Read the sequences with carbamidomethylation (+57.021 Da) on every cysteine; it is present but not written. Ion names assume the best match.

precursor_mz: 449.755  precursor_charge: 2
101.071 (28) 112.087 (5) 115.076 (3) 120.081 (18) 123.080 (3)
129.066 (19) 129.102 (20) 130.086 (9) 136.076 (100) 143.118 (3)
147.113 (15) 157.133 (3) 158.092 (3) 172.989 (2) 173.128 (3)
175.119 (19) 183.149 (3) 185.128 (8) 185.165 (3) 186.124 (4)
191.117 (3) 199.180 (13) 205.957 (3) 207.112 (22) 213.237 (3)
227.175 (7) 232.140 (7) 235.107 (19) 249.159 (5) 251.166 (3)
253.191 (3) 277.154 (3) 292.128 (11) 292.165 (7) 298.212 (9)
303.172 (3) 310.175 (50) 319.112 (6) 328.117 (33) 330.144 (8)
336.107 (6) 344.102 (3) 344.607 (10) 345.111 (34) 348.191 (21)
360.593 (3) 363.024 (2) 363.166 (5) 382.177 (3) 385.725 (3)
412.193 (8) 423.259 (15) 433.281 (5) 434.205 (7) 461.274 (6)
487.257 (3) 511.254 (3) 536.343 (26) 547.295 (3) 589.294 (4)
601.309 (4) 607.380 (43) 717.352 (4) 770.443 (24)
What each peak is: 147.113 is y1; 310.175 is y2; 423.259 is y3; 536.343 is y4; 607.380 is y5; 770.443 is y6; 385.725 is y6^2; 129.066 is b2; 292.128 is b3; 363.166 is b4; 129.102 is y1-H2O; 130.086 is y1-NH3; 292.165 is y2-H2O; 101.071 is a2; 157.133 is int(AL-CO); 185.128 is int(AL); 199.180 is int(LI-CO); 207.112 is int(AY-CO); 227.175 is int(LI); 235.107 is int(AY); 249.159 is int(IY-CO); 277.154 is int(IY); 298.212 is int(ALI); 348.191 is int(YAL); 461.274 is int(YALI); 136.076 is imm. Y
Possible sequences: {"GAYALIYK": 0.99}
Modified residues: none
Formula: C44H67N9O11
Intensity explained: 67%
Backbone bonds with an ion: 6 of 7
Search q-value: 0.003
Precursor neutral mass: 897.495 Da

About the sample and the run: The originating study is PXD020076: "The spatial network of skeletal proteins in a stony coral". The biological source of the sample is Stylophora pistillata. The protein sample was treated with trypsin for digestion. Measured on Q Exactive HF.